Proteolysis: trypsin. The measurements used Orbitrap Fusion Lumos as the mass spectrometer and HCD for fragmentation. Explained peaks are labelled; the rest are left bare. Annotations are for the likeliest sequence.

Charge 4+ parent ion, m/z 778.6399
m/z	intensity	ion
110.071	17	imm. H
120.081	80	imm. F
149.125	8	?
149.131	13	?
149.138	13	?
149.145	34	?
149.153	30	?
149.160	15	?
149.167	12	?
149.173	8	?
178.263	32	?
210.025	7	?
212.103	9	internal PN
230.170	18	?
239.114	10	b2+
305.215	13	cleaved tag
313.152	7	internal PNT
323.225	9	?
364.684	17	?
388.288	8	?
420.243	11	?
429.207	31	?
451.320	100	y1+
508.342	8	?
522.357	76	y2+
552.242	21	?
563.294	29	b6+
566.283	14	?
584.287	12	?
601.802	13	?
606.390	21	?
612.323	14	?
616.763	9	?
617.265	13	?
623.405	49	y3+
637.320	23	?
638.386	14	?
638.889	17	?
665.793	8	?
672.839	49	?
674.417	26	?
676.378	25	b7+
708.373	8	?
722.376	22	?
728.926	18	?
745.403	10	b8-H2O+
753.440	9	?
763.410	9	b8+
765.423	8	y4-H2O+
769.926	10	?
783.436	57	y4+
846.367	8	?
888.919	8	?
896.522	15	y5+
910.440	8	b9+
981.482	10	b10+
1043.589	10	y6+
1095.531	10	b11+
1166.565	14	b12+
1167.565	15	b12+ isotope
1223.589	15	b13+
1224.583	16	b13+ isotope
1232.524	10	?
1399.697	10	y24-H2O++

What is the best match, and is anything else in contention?
1. HTGPGILSM[Oxidation]ANAGPNTNGSQFFIC[Carbamidomethyl]TAK[TMTpro] | 99%

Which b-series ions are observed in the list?
b2, b6, b7, b8, b9, b10, b11, b12 and b13.